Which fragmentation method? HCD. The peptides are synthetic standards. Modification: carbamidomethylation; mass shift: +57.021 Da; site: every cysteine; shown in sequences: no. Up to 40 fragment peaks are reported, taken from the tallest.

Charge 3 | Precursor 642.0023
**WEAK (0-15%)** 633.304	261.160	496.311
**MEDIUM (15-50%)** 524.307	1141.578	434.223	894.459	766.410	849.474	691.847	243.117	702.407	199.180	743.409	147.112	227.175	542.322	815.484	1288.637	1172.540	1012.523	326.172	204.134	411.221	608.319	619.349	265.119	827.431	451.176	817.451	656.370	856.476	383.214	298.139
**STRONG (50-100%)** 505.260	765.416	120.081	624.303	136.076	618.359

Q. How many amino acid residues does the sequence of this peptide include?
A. It has 17 residues.

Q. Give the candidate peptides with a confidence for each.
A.
#1 LLDTVPLDYEFLATEGK	very strong

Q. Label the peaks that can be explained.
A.
m/z 147.112: y1
m/z 204.134: y2
m/z 434.223: y4
m/z 505.260: y5
m/z 765.416: y7
m/z 383.214: y7(2+)
m/z 894.459: y8
m/z 1172.540: y10
m/z 691.847: y12(2+)
m/z 227.175: b2
m/z 542.322: b5
m/z 524.307: b5-18
m/z 849.474: b8-18
m/z 1012.523: b9-18
m/z 1141.578: b10-18
m/z 1288.637: b11-18
m/z 199.180: a2
m/z 261.160: internal-FL
m/z 326.172: internal-PLD
m/z 120.081: immonium F
m/z 136.076: immonium Y

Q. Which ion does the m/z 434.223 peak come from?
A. The ion observed at m/z 434.223 is y4. It represents the last 4 residues (TEGK), charge 1+.